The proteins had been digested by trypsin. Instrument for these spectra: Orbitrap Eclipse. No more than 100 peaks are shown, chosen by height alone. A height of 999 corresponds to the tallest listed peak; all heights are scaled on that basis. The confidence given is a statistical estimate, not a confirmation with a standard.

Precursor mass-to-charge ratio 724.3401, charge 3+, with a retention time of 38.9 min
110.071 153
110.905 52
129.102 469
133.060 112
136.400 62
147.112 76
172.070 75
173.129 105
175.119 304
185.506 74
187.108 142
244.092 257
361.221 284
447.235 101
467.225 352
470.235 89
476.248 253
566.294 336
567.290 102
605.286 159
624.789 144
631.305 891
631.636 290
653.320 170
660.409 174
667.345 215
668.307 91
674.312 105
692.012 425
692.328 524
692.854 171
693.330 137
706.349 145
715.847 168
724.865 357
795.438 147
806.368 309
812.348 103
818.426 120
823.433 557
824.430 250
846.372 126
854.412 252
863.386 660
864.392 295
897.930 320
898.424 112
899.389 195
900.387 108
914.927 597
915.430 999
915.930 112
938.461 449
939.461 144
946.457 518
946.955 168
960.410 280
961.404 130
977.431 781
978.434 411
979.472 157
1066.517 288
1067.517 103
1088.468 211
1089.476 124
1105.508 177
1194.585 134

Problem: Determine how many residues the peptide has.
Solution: It has 20 residues.

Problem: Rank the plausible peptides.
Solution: DTLHVTGVDQQNGNSEDSVR
Assignment confidence: high
Next best: none close

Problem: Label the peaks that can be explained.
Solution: H immonium 110.07; int NG 172.07; y1 175.12; int SV 187.11; int DQ 244.09; y3 361.22; b4 467.23; y4 476.25; b5 566.29; y5 605.29; b6 667.35; y6-H2O 674.31; y6 692.33; y6 iso1 693.33; b7-H2O 706.35; a8 795.44; y7 806.37; b8 823.43; b8 iso1 824.43; y8-NH3 846.37; y8 863.39; y8 iso1 864.39; b9 938.46; b9 iso1 939.46; y9-NH3 960.41; y9 977.43; y9 iso1 978.43; b10 1066.52; b10 iso1 1067.52; y10-NH3 1088.47; y10-NH3 iso1 1089.48; y10 1105.51; b11 1194.59

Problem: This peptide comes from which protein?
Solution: Chorismate synthase (AROC, O02607), residues 381 to 400; it is shared, with other genes numbering 1.

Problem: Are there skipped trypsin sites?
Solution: It has none.

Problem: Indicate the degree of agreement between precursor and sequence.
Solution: Calc. m/z 724.3368, error +4.5 ppm.

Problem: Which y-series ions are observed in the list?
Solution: y1, y3, y4, y5, y6, y7, y8, y9 and y10.